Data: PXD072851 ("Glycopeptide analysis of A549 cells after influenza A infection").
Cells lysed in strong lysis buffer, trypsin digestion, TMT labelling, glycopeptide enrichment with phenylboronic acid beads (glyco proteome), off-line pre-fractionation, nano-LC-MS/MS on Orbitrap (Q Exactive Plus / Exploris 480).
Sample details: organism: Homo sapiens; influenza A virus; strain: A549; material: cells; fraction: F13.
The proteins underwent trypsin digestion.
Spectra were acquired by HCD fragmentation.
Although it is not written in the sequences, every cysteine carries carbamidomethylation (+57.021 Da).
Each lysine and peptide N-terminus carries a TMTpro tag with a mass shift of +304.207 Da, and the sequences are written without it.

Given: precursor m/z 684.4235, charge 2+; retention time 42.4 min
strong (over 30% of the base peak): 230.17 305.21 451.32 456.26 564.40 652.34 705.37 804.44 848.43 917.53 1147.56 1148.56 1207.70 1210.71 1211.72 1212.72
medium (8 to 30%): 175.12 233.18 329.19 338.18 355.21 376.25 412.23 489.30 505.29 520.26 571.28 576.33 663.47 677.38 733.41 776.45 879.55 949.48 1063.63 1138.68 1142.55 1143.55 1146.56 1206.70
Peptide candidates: {"PSSEVIK": 0.75}
Interpreted peaks: y1 = 451.32, y2 = 564.40, y3 = 663.47, y5 = 879.55, b2 = 489.30, b3 = 576.33, b4 = 705.37, b5 = 804.44, b6 = 917.53, a4 = 677.38, a5 = 776.45, tag ion = 305.21
Further peaks fit a co-eluting peptide: AELDDTPM(+15.99)R [z=2] - y1 = 175.12, b2 = 505.29, y4 = 520.26, b4 = 733.41, b5 = 848.43, b6 = 949.48